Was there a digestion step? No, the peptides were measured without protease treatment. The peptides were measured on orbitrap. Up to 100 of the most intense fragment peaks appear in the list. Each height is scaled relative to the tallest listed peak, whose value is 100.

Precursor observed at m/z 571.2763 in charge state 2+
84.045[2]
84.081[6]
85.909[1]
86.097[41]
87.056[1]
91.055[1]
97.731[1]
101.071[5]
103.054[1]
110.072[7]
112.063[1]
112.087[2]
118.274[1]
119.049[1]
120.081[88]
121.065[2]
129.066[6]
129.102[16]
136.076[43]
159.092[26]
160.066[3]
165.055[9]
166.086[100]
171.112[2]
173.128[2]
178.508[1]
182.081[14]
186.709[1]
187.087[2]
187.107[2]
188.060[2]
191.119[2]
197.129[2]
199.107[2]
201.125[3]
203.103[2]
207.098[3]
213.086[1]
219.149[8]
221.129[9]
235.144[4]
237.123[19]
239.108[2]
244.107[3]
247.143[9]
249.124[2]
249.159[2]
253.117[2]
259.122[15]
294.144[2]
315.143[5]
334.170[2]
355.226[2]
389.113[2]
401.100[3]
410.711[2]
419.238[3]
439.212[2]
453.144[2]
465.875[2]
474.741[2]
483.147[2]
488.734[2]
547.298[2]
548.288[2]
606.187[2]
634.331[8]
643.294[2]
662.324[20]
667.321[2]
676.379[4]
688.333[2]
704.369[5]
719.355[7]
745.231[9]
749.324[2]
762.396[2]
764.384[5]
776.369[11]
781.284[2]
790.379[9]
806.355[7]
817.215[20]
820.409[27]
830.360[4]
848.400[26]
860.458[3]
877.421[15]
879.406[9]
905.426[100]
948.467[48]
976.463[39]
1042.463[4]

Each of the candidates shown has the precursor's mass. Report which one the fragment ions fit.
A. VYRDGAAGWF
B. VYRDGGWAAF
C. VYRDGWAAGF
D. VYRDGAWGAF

D - VYRDGAWGAF. The matched b and y ions number 8 for A, 8 for B, 8 for C and 11 for D.

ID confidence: 99%
Fragment assignments: {"101.071": "GA-CO internal", "112.087": "imm(R-NH3)", "120.081": "imm(F)", "129.066": "GA internal", "136.076": "imm(Y)", "159.092": "imm(W)", "166.086": "y1", "235.144": "a2", "237.123": "y2", "244.107": "WG internal", "294.144": "y3", "315.143": "GAW internal", "419.238": "b3", "488.734": "b9²⁺", "634.331": "a6", "662.324": "b6", "820.409": "a7", "848.400": "b7", "879.406": "y8", "905.426": "b8", "948.467": "a9", "976.463": "b9", "1042.463": "y9"}